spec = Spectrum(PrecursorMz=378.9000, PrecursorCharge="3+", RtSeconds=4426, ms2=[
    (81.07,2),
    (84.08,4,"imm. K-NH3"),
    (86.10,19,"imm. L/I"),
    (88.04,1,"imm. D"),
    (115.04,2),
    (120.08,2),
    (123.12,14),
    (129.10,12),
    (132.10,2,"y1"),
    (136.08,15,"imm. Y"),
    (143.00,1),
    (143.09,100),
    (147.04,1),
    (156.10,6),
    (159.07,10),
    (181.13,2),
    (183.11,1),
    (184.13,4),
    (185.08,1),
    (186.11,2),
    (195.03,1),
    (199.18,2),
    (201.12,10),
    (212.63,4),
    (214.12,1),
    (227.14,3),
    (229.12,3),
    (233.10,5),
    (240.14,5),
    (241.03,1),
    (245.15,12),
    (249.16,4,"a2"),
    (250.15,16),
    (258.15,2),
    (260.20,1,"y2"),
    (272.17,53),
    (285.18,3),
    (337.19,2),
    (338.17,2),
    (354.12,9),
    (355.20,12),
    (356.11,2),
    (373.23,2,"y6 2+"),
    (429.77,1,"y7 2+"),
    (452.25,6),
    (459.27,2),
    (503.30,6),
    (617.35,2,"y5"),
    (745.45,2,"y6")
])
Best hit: YIIKDLEKL
Probability: 90%
Precursor error: +7.5 ppm
Backbone bonds with an ion: 5 of 8
From protein: Citron Rho-interacting kinase (CIT, O14578)
Measured neutral mass: 1133.678 Da

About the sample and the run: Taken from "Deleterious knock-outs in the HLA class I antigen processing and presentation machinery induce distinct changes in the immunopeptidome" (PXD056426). Sample from Homo sapiens. Experimental condition: strain: HAP1; material: cultured cells; extract: HLA class I immunopeptides (W6/32 immunoprecipitation). No enzymatic digestion preceded the measurement of these peptides. Spectra from Q Exactive HF, fragmentation method HCD.